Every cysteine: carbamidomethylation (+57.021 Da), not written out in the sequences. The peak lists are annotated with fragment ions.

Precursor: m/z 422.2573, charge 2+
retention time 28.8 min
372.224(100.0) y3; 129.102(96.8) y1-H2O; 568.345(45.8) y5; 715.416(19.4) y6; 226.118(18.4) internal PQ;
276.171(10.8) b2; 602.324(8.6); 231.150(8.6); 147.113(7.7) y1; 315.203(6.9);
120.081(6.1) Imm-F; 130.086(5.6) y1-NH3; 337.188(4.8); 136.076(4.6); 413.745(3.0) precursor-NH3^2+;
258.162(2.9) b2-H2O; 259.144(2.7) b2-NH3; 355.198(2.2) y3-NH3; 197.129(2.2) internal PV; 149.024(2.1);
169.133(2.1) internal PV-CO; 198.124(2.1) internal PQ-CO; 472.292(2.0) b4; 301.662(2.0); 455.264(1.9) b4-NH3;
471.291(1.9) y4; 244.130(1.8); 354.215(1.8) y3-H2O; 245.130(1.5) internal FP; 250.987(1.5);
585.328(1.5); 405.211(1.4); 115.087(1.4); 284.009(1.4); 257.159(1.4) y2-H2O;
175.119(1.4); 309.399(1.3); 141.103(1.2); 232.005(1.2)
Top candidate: KFPVPQK
Assignment confidence: 99%
Modified residues: none
Calculated mass: 842.5014 Da
Matched intensity: 87%
Cleavages seen: 5 of 6
Protein match: Fanconi anemia group M protein (FANCM, Q8IYD8)
Position in protein: 1774-1780
Organism: Homo sapiens
Neutral mass: 842.500 Da

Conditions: The sample derives from Homo sapiens. Protease used: trypsin. Peptide fragmentation: HCD.